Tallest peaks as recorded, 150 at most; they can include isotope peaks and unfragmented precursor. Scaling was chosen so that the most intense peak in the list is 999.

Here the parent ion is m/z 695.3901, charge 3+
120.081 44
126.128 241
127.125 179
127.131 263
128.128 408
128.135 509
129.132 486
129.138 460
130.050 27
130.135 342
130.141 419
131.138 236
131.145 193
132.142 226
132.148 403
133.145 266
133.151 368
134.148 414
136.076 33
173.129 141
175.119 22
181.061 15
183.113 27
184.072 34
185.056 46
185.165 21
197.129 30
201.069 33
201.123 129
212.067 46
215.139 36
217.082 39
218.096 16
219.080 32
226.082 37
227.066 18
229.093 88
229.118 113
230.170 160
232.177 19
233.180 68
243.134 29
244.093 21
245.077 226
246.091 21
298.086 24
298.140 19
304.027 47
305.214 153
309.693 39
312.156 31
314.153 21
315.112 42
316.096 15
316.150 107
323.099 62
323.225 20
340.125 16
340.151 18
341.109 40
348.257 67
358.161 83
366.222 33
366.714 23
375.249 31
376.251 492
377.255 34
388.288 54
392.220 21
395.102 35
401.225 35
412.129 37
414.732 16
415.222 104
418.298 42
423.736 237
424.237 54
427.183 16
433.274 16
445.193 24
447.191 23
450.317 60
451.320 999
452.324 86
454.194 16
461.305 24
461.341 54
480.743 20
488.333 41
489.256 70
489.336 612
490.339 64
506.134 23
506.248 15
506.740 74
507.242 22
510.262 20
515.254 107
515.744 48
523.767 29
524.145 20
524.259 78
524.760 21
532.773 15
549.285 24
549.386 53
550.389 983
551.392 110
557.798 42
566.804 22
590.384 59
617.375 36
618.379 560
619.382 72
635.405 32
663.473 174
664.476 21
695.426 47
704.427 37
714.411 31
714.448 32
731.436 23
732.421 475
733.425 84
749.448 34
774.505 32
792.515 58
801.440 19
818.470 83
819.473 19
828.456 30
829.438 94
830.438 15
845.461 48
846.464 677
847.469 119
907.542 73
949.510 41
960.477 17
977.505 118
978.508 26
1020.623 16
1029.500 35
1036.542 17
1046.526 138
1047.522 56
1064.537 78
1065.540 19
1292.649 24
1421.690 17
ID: [TMTpro]-ALENNMSLDEIVK[TMTpro] - secure
PTMs: a TMTpro tag on the N-terminus and a TMTpro tag on K13; Elemental formula: C78[13C]14H156N18[15N]4O29S; Monoisotopic mass: 2083.1480 Da; Explained intensity: 83%; Backbone bonds with an ion: 12 of 12; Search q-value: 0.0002; Species: Rattus norvegicus; Order not shown by the fragments: none
Fragment matches:
126.128 → tag reporter
127.125 → tag reporter
127.131 → tag reporter
128.128 → tag reporter
128.135 → tag reporter
129.132 → tag reporter
129.138 → tag reporter
130.135 → tag reporter
130.141 → tag reporter
131.138 → tag reporter
131.145 → tag reporter
132.142 → tag reporter
132.148 → tag reporter
133.145 → tag reporter
133.151 → tag reporter
134.148 → tag reporter
173.129 → int. SL-CO
183.113 → int. SL-H2O
201.069 → int. MS-H2O
201.123 → int. SL
215.139 → int. LE-CO
217.082 → int. DE-CO
218.096 → int. NM-CO
219.080 → int. MS
226.082 → int. EN-H2O
227.066 → int. DE-H2O
229.093 → int. NN
229.118 → int. LD
243.134 → int. LE
244.093 → int. EN
245.077 → int. DE
246.091 → int. NM
298.140 → int. SLD-H2O
305.214 → tag ion
316.150 → int. SLD
340.151 → int. LDE-H2O
348.257 → a1
358.161 → int. LDE
376.251 → b1
377.255 → b1 isotope
445.193 → int. SLDE
447.191 → int. MSLD
451.320 → y1
452.324 → y1 isotope
461.341 → a2
489.336 → b2
490.339 → b2 isotope
550.389 → y2
551.392 → y2 isotope
590.384 → a3
618.379 → b3
619.382 → b3 isotope
663.473 → y3
664.476 → y3 isotope
704.427 → a4
714.411 → b4-H2O
732.421 → b4
733.425 → b4 isotope
774.505 → y4-H2O
792.515 → y4
818.470 → a5
819.473 → a5 isotope
828.456 → b5-H2O
829.438 → b5-NH3
830.438 → b5-NH3 isotope
846.464 → b5
847.469 → b5 isotope
907.542 → y5
949.510 → a6
960.477 → b6-NH3
977.505 → b6
978.508 → b6 isotope
1020.623 → y6
1036.542 → a7
1046.526 → b7-H2O
1047.522 → b7-H2O isotope
1064.537 → b7
1065.540 → b7 isotope
1292.649 → b9
1421.690 → b10

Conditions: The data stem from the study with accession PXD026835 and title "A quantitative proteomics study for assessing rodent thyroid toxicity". Taxon: Rattus norvegicus. Proteolytic enzyme: trypsin. The instrument was Q Exactive HF, and the fragmentation method was HCD.